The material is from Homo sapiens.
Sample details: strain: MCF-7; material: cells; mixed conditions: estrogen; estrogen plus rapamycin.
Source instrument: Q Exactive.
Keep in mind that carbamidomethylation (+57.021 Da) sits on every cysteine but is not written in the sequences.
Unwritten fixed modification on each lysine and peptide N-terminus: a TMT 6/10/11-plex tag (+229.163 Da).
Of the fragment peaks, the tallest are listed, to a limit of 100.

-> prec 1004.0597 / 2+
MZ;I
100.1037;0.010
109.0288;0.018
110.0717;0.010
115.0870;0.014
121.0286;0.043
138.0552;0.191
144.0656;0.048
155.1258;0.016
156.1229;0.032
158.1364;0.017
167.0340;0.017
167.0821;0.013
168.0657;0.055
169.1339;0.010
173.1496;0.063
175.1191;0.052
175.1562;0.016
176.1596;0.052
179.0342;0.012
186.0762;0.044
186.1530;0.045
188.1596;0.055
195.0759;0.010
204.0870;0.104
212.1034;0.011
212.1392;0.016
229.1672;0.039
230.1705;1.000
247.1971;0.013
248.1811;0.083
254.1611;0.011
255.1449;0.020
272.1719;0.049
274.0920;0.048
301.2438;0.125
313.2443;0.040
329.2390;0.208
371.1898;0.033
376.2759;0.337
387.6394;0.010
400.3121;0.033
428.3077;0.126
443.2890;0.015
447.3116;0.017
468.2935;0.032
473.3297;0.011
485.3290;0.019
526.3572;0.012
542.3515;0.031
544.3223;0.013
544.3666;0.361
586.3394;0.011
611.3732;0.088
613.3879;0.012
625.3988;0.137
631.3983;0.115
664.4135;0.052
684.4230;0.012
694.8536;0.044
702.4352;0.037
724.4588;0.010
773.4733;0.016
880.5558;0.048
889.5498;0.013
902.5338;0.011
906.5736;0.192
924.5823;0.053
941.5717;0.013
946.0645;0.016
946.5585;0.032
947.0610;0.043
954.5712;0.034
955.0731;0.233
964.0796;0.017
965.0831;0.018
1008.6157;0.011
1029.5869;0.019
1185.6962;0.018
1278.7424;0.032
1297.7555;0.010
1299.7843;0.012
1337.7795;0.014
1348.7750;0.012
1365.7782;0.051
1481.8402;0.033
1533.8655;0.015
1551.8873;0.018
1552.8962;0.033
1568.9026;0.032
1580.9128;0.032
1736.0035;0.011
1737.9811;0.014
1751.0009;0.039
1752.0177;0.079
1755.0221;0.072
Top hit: VVGGS[Phospho]LRGAQAASPAK (99%)
Monoisotopic mass: 2006.1080 Da
Intensity explained: 56%
Source protein: Tyrosine-protein phosphatase non-receptor type 1 (PTPN1, P18031)
Taxon: Homo sapiens
Observed mass: 2006.105 Da
Explained peaks: 230.1705 tag ion | 544.3666 y3 | 376.2759 y1 | 955.0731 prec-H3PO4 2+ | 329.2390 b1 | 428.3077 b2 | 301.2438 a1 | 631.3983 y4 | 611.3732 b5-H3PO4 | 1365.7782 b13-H3PO4 | 880.5558 b7-H3PO4 | 702.4352 y5 | 400.3121 a2 | 1481.8402 y14-H3PO4 | 1580.9128 y15-H3PO4 | 1278.7424 b12-H3PO4 | 542.3515 b4 | 1029.5869 y9 | 485.3290 b3 | 1185.6962 y10 | 447.3116 y2 | 773.4733 y6 | 1533.8655 b15-H3PO4 | 613.3879 y4-H2O | 684.4230 y5-H2O | 526.3572 y3-H2O | 1008.6157 b9-H3PO4 | 724.4588 b6-H3PO4